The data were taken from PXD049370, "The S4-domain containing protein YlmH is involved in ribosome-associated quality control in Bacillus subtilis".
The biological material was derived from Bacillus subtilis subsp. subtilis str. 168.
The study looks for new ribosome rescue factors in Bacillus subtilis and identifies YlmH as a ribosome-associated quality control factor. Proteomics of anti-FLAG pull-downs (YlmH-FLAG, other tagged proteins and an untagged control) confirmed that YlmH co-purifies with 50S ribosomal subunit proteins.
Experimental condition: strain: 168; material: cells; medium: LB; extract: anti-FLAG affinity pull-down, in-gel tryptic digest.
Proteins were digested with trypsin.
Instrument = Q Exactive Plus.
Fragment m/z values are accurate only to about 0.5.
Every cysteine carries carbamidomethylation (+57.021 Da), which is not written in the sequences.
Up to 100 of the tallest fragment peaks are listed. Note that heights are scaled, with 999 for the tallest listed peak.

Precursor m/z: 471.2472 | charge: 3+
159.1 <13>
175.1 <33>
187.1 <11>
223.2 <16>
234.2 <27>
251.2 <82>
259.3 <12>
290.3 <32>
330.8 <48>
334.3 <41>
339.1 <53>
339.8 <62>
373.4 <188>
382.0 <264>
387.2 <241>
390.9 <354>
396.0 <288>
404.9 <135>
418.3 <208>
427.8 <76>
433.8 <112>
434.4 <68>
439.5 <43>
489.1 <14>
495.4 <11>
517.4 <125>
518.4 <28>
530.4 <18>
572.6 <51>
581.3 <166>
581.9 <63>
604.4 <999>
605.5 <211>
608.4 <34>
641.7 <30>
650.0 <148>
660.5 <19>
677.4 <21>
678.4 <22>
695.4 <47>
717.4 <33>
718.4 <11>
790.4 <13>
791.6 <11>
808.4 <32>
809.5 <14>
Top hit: IHKDNSISVQDR, 99%
Mods: none
Theoretical neutral mass: 1410.7215 Da
Mass error: -1.3 ppm
Backbone bonds with an ion: 9 of 11
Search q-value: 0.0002
Protein match: DNA topoisomerase 4 subunit B (parE, Q59192)
Neutral mass: 1410.720 Da
Residues the ladder does not order: K3-N5
Annotation:
175.1	y1
290.3	y2
418.3	y3
517.4	y4
604.4	y5
717.4	y6
581.3	y10++
650.0	y11++
433.8	y11+++
251.2	b2
608.4	b5
695.4	b6
808.4	b7
404.9	b7++
677.4	b6-H2O
396.0	b7-H2O++
439.5	b8-H2O++
518.4	y4 iso1
605.5	y5 iso1
718.4	y6 iso1
809.5	b7 iso1